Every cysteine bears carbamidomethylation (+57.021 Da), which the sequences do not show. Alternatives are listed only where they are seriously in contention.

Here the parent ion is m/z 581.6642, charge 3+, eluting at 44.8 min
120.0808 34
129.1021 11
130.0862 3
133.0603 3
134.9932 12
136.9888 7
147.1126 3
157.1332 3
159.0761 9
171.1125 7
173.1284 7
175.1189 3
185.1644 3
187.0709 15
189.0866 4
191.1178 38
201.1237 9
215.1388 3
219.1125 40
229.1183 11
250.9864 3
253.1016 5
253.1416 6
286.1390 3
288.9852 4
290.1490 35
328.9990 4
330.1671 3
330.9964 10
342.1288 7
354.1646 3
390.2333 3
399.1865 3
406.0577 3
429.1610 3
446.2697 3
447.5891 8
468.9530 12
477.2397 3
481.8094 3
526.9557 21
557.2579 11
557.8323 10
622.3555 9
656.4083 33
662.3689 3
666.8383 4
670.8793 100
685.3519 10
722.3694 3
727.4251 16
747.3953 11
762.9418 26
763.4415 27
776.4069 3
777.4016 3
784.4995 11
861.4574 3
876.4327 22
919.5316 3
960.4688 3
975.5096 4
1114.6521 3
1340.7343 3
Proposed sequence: AFALPEDSKKPLLTGR
Confidence: very high
Also possible: none found
Theoretical neutral mass: 1741.9727 Da
Bonds covered: 9 of 15
Species: Homo sapiens
Neutral mass: 1741.971 Da
Order not fixed by the main ion series: A1-F2, D7-K9, P11-L12, L13-G15
Marked peaks: {"y1 +R": 175.1189, "y4 +LTG": 446.2697, "y6 +PL": 656.4083, "y7 +K": 784.4995, "y10 +DSK": 1114.6521, "y10(2+)": 557.8323, "y11(2+) +E": 622.3555, "y12 +P": 1340.7343, "y12(2+)": 670.8793, "y13(2+) +L": 727.4251, "y14(2+) +A": 762.9418, "b2 +AF": 219.1125, "b3 +A": 290.1490, "y12-17(2+)": 662.3689, "a2": 191.1178, "TG internal": 159.0761, "LT internal": 215.1388, "PED internal": 342.1288, "PEDS internal": 429.1610, "PEDSK internal": 557.2579, "PEDSKK internal": 685.3519, "immonium F": 120.0808, "y14(2+) iso1": 763.4415}

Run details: The specimen is from Homo sapiens. Fragmentation technique: HCD.